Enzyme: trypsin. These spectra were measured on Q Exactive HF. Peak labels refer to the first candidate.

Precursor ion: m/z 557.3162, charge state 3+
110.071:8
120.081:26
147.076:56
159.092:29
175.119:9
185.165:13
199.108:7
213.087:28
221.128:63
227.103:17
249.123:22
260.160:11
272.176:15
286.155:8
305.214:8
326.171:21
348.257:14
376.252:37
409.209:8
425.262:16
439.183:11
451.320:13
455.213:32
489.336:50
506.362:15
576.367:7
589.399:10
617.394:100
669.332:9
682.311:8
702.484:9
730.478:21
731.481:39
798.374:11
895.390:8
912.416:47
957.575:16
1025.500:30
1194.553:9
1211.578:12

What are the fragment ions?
[(147.076, "y1"), (260.160, "y2"), (305.214, "cleaved tag"), (326.171, "int. PDL"), (348.257, "a1"), (376.252, "b1"), (439.183, "int. PEPD"), (455.213, "int. EPDL"), (489.336, "b2"), (589.399, "a3"), (617.394, "b3"), (702.484, "a4"), (730.478, "b4")]

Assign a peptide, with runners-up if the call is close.
* (tmtpro)-ALQLPEPDLEIQ [very strong]

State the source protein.
Transmembrane protein 126A (Tmem126a, Q5HZA9), residues 185 to 196.

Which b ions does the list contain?
b1, b2, b3 and b4.

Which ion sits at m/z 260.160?
That peak, m/z 260.160, is y2: the last 2 residues (IQ), charge 1+.